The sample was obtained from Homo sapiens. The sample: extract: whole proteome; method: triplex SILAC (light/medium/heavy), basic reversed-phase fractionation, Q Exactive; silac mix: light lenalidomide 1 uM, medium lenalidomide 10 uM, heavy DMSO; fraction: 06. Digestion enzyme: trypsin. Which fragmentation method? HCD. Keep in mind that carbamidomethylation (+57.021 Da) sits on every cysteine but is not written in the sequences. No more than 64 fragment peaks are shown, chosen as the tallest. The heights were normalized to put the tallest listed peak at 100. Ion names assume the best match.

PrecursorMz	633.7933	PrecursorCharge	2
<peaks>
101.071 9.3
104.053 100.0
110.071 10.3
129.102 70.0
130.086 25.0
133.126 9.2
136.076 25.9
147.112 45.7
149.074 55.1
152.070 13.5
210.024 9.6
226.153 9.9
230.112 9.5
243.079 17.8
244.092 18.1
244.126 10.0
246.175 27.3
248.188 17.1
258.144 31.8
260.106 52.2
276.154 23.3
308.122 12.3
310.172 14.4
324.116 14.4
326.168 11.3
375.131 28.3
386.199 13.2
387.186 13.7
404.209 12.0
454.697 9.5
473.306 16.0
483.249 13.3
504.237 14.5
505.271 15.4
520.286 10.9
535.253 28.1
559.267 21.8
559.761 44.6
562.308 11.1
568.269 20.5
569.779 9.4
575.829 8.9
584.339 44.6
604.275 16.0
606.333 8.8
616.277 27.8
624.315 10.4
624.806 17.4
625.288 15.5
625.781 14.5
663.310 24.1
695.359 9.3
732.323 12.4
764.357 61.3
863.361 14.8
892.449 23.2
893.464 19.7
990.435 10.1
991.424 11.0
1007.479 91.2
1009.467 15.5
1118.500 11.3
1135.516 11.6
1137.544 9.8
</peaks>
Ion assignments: {"immonium Q": 101.07, "immonium M": 104.05, "y(1)-H2O": 129.10, "y(1)-NH3": 130.09, "y(1)": 147.11, "internal TQ": 230.11, "b(2)-NH3": 243.08, "internal QD": 244.09, "internal DK": 244.13, "y(2)-H2O": 258.14, "b(2)": 260.11, "y(2)": 276.15, "b(3)": 375.13, "y(3)-H2O": 386.20, "y(3)-NH3": 387.19, "y(3)": 404.21, "y(8)^2": 504.24, "y(4)": 535.25, "y(9)-H2O^2": 559.27, "y(9)-NH3^2": 559.76, "y(9)^2": 568.27, "b(5)": 604.28, "prec-NH3^2": 625.29, "y(5)": 663.31, "b(6)": 732.32, "y(6)": 764.36, "b(7)": 863.36, "y(7)": 892.45, "y(8)-NH3": 990.44, "b(8)": 991.42, "y(8)": 1007.48, "y(9)-NH3": 1118.50}
Ranking:
1. MQDKTQMQEK | secure
Mods: none; Calculated mass: 1265.5744 Da; Mass error: -1.9 ppm; Intensity explained: 64%; Bond coverage: 9 of 9; From protein: Regulator of G-protein signaling 10 (RGS10, O43665); Position in protein: 80-89; Species: Homo sapiens; Precursor neutral mass: 1265.572 Da